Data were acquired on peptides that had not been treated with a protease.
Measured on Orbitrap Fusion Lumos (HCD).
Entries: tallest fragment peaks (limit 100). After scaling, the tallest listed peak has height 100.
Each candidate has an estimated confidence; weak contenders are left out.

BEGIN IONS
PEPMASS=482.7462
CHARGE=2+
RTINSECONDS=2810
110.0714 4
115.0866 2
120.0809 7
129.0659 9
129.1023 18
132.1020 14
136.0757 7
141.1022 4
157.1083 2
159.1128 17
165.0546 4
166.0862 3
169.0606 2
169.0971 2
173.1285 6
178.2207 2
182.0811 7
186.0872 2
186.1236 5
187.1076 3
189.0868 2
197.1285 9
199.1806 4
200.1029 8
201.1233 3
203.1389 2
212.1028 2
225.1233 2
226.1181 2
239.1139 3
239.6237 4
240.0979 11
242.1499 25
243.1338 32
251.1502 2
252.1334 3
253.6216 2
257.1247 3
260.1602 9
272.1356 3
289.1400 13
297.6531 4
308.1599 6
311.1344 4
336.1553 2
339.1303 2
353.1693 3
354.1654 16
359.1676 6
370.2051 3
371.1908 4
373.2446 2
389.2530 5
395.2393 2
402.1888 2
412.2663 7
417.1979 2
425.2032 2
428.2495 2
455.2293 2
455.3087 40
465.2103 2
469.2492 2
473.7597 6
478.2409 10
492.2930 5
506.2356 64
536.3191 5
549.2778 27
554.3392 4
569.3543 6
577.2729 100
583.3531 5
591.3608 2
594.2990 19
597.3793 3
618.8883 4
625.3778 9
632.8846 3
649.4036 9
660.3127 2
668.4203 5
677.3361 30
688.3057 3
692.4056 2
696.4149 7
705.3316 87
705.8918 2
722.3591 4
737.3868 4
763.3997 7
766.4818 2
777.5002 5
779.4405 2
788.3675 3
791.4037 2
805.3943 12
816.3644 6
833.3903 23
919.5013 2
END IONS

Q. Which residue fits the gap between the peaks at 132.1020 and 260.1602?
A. The gap is 128.0582, which matches glutamine (Q), residue mass 128.0586.

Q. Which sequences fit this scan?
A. RDSFAQQL [almost certain]

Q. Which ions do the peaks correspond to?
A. 577.2729 b5 | 705.3316 b6 | 506.2356 b4 | 243.1338 y2-NH3 | 677.3361 a6 | 549.2778 a5 | 242.1499 y2-H2O | 833.3903 b7 | 132.1020 y1 | 289.1400 b5++ | 805.3943 a7 | 478.2409 a4 | 260.1602 y2 | 200.1029 internal AQ | 120.0809 Imm-F | 359.1676 b3 | 816.3644 b7-NH3 | 371.1908 y3-NH3 | 688.3057 b6-NH3 | 272.1356 b2 | 353.1693 b6++ | 257.1247 internal QQ | 417.1979 b7++ | 253.6216 b4++

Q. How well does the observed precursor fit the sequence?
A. The calculated m/z equals 482.7460; accordingly, the error equals +0.5 ppm.

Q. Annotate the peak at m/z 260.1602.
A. The peak at m/z 260.1602 is the ion y2, which here means the last 2 residues (QL), charge 1+.

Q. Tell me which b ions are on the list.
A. b2, b3, b4, b5, b6 and b7.